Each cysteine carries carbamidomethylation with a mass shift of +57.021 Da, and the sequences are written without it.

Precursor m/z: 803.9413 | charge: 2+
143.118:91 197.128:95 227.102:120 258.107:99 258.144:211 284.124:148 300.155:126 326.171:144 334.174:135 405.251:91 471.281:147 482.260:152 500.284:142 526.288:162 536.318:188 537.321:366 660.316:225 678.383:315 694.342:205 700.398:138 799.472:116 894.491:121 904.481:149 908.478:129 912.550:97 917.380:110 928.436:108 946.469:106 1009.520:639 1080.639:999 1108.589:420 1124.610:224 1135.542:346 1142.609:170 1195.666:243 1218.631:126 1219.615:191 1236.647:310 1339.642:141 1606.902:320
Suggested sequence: SLGIQVTTEPVYATK (confidence 99%)
Mass error: +4.1 ppm; Matched intensity: 33%; Backbone bonds with an ion: 7 of 14; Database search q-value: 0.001; Measured neutral mass: 1605.868 Da
Assigned peaks:
ion	m/z
b(3)	258.144
EPV internal	326.171
VYA internal	334.174
y(4)	482.260
y(6)	678.383
y(8)	908.478
y(9)	1009.520
y(10)	1108.589
y(11)-18	1218.631
y(11)-17	1219.615
y(11)	1236.647

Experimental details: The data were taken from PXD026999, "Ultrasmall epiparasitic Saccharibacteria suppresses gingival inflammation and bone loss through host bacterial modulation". Organism(s): Schaalia odontolytica. The study asks how association with the ultrasmall epibiont Saccharibacteria (TM7) changes its host bacterium Schaalia odontolytica XH001 and its ability to induce periodontal inflammation. Cell wall proteomes of XH001 cultures with and without the TM7 epibiont (5 biological replicates each) were compared by nanoLC-MS/MS. Sample details: material: cell wall; medium: brain heart infusion (BHI) broth; time: 24 h growth; extract: mutanolysin-released cell wall proteins. For digestion, trypsin was used. Measured on Orbitrap Fusion.